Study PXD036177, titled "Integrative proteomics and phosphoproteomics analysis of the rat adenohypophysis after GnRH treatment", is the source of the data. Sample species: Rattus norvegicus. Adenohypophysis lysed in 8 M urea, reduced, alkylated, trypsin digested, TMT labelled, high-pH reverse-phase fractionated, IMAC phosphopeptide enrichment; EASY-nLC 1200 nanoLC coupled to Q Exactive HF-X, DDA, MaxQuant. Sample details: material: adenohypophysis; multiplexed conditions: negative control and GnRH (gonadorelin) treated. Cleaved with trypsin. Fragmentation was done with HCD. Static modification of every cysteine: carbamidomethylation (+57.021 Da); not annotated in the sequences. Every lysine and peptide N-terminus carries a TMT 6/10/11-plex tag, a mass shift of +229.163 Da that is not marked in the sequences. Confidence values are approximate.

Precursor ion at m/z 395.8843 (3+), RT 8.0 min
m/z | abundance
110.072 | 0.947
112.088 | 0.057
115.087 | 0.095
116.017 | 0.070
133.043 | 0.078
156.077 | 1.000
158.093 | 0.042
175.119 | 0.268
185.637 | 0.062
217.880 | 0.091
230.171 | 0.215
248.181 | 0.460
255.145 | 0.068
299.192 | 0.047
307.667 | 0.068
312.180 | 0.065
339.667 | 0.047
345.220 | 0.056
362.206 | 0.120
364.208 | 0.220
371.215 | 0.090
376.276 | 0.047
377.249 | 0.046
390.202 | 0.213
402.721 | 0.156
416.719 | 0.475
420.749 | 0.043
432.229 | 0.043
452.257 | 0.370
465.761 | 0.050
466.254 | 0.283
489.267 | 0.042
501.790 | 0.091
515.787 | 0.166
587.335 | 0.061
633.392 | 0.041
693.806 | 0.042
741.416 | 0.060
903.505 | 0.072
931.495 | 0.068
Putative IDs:
#1 RGQTCVVH: very low, 30%
Neutral mass: 1184.631 Da
Peak labels:
mz,ion
156.077,y_1
110.072,Imm-H
416.719,b_5 2+
466.254,b_6 2+
230.171,tag ion
515.787,b_7 2+
133.043,Imm-C(cam)
903.505,a_6
931.495,b_6
255.145,y_2
112.088,Imm-R-NH3